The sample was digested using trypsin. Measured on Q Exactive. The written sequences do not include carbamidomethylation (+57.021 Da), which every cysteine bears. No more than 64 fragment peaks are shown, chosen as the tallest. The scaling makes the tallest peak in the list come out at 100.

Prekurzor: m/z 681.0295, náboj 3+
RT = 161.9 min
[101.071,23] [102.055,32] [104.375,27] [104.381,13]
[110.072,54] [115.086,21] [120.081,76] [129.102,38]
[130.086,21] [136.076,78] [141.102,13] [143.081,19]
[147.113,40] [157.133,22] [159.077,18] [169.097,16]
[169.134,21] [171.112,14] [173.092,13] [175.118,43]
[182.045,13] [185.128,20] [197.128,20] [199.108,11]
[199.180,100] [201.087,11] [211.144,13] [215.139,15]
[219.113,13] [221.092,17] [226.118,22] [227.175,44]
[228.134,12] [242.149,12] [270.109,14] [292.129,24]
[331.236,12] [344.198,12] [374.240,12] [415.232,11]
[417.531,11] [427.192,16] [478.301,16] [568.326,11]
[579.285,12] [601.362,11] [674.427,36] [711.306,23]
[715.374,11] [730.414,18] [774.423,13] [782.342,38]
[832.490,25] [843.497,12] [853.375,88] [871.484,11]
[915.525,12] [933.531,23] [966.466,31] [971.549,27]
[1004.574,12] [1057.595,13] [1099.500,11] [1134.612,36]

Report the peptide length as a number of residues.
Length: 21 residues.

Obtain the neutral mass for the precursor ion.
It comes to 2040.067 Da, via (m/z − 1.00728) × 3.

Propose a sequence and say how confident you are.
STQDHAAAAIAATGTPVFAIK (99%)

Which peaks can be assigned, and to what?
immonium Q 101.07, immonium H 110.07, immonium F 120.08, y1-H2O 129.10, y1-NH3 130.09, y1 147.11, y3 331.24, int(PVF) 344.20, int(PVFA) 415.23, b9 2+ 427.19, y4 478.30, y6 674.43, b7 711.31, b8 782.34, y8 832.49, b9 853.38, y9-H2O 915.53, y9 933.53, b10 966.47, y10 1004.57, y11-H2O 1057.60